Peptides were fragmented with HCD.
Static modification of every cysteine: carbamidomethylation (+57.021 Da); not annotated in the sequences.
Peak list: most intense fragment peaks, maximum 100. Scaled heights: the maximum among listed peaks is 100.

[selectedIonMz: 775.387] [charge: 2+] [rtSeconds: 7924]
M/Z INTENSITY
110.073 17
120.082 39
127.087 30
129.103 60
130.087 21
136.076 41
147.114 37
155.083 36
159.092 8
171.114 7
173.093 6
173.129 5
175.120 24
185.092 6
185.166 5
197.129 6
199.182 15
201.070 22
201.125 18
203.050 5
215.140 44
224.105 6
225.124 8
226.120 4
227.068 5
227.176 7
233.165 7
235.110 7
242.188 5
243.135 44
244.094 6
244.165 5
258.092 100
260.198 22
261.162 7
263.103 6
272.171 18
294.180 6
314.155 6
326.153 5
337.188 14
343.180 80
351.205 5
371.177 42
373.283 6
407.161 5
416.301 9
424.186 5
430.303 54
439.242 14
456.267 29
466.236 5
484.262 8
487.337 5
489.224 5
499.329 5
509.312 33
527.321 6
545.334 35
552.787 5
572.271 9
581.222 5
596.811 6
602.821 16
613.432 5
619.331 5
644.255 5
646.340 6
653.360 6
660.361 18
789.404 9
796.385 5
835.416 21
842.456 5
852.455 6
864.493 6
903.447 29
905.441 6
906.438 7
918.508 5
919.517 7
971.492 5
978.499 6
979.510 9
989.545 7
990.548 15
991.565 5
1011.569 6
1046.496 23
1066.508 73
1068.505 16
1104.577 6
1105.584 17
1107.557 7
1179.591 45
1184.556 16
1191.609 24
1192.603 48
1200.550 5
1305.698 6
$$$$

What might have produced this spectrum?
PCIIYNEDN[Deamidated]GIIK [0.99]

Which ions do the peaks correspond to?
{"129.103": "y1-18", "130.087": "y1-17", "136.076": "imm. Y", "147.114": "y1", "242.188": "y2-18", "258.092": "b2", "260.198": "y2", "343.180": "a3", "371.177": "b3", "373.283": "y3", "407.161": "YNE internal", "430.303": "y4", "456.267": "a4", "484.262": "b4", "545.334": "y5", "660.361": "y6", "789.404": "y7", "903.447": "y8", "1066.508": "y9", "1179.591": "y10"}

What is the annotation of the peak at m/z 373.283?
The ion y3 gives the peak at m/z 373.283; it corresponds to the last 3 residues (IIK), charge 1+.

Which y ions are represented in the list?
y1, y2, y3, y4, y5, y6, y7, y8, y9 and y10.

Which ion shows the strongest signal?
It is b2 at m/z 258.092: the first 2 residues (PC), charge 1+.